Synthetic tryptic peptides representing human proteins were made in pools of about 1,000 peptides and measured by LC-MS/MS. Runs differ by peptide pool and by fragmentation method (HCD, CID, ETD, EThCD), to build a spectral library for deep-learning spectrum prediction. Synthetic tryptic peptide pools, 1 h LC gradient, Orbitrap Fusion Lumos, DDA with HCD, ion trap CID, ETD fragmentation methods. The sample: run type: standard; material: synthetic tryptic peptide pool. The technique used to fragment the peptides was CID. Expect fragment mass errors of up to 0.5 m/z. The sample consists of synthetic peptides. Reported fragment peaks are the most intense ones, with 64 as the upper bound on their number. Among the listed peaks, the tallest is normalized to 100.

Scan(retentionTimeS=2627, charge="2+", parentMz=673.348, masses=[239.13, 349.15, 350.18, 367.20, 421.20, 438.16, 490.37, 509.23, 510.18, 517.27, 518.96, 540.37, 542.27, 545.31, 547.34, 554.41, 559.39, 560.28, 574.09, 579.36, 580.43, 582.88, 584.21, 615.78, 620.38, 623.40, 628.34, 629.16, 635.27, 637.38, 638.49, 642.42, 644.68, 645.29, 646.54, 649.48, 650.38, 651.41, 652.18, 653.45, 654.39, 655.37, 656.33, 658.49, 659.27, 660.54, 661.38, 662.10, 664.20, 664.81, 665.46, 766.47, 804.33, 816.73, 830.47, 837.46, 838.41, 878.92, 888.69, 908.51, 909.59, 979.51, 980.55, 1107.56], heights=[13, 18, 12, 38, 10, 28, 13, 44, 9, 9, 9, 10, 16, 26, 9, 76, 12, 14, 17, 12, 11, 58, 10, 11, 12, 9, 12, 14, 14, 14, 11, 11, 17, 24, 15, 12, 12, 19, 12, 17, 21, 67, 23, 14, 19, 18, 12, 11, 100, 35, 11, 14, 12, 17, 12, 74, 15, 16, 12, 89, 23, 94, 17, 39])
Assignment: GMTLLHLAAAQGY (confidence 99%)
Molecular formula: C60H96N16O17S
Theoretical neutral mass: 1344.6860 Da
Share of listed intensity explained: 55%
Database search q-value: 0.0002
Measured neutral mass: 1344.681 Da
Order not shown by the fragments: G1-M2, T3-L5
Interpreted peaks:
* 239.13 = y2
* 349.15 = y3-H2O
* 367.20 = y3
* 421.20 = y4-NH3
* 438.16 = y4
* 509.23 = y5
* 510.18 = y5 13C
* 554.41 = b11 2+
* 579.36 = y11 2+
* 582.88 = b12 2+
* 635.27 = b6-H2O
* 653.45 = b6
* 664.20 = parent-H2O 2+
* 766.47 = b7
* 830.47 = y8
* 837.46 = b8
* 838.41 = b8 13C
* 908.51 = b9
* 909.59 = b9 13C
* 979.51 = b10
* 980.55 = b10 13C
* 1107.56 = b11